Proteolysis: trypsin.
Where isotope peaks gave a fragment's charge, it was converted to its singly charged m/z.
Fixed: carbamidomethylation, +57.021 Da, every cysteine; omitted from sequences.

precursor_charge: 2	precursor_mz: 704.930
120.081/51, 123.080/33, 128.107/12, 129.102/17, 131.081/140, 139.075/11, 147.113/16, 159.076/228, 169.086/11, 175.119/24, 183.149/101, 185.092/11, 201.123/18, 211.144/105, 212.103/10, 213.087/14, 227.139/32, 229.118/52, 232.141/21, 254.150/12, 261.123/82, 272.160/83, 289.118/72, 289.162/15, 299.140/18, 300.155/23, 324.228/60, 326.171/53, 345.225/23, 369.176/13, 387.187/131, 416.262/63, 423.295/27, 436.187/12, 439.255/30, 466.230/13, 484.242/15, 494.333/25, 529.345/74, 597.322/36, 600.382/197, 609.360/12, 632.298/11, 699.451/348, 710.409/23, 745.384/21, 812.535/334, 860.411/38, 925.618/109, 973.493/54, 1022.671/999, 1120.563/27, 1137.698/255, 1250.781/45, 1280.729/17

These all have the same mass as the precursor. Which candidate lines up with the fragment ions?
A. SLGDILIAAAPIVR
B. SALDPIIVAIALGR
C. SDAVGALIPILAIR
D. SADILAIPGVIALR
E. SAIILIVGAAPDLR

Best fit: B
Looking at matched b and y ions, we get 2 for A, 18 for B, 1 for C, 5 for D and 5 for E.

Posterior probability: 0.99
Fragment assignments: 131.081 = a2 | 159.076 = b2 | 175.119 = y1 | 183.149 = internal PI-CO | 185.092 = internal DP-CO | 201.123 = internal LD-CO | 211.144 = internal PI | 213.087 = internal DP | 229.118 = internal LD | 232.141 = y2 | 254.150 = b3-H2O | 272.160 = b3 | 300.155 = internal ALD | 324.228 = internal PII | 326.171 = internal LDP | 345.225 = y3 | 369.176 = b4-H2O | 387.187 = b4 | 416.262 = y4 | 423.295 = internal PIIV | 439.255 = internal LDPI | 466.230 = b5-H2O | 484.242 = b5 | 494.333 = internal PIIVA | 529.345 = y5 | 597.322 = b6 | 600.382 = y6 | 699.451 = y7 | 710.409 = b7 | 812.535 = y8 | 925.618 = y9 | 1022.671 = y10 | 1137.698 = y11 | 1250.781 = y12